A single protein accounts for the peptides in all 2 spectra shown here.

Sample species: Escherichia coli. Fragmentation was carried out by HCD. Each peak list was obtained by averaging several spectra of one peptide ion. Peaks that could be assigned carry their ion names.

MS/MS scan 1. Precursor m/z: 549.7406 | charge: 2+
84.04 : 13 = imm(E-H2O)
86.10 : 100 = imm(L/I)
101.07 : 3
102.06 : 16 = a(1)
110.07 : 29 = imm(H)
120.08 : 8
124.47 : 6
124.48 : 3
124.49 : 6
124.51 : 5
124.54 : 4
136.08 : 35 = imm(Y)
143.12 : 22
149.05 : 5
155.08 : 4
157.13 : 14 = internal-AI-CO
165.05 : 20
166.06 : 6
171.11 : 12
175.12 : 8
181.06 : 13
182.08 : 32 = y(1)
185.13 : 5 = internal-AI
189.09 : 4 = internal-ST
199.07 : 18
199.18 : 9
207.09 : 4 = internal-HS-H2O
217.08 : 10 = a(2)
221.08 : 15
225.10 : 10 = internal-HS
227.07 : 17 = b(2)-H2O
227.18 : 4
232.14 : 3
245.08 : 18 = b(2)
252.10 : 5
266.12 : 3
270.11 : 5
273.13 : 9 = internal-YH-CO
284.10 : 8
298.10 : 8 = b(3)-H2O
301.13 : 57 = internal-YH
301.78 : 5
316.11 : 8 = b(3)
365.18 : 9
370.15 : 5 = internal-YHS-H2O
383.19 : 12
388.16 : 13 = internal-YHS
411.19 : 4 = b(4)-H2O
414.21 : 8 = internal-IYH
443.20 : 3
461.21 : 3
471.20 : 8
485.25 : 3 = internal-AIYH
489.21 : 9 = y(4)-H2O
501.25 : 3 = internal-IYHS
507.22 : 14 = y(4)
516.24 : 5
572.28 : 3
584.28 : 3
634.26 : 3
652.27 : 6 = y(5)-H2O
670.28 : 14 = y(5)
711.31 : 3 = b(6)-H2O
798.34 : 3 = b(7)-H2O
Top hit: EDAIYHSTY
Confidence: near certain, 99%
Also possible: n/a

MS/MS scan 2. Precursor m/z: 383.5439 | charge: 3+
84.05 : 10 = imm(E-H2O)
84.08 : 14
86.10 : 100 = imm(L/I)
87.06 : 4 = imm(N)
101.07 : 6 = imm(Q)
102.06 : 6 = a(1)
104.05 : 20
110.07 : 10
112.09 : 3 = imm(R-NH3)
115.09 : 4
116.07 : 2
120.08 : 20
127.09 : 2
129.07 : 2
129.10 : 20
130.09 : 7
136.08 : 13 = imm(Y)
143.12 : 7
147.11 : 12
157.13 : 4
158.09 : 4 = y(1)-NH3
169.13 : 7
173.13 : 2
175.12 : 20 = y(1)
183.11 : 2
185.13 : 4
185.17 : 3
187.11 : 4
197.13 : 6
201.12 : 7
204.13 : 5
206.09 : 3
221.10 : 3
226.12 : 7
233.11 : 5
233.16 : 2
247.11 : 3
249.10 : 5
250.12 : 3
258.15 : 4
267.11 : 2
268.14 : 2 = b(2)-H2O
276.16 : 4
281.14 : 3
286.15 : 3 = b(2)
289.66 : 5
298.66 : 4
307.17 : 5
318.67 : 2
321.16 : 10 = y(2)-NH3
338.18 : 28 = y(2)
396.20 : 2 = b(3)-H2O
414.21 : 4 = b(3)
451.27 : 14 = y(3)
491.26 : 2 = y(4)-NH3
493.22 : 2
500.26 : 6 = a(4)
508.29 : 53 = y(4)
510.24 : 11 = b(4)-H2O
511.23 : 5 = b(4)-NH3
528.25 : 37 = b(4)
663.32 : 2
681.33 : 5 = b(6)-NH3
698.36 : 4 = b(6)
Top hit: ERQNLGIYR
Confidence: near certain, 99%
Also possible: n/a

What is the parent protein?
3-octaprenyl-4-hydroxybenzoate carboxy-lyase (ubiD, P0AAB4).

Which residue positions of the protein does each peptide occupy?
ERQNLGIYR (172-180), EDAIYHSTY (313-321).

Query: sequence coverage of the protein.
They account for 18 of the protein's 497 residues (4%).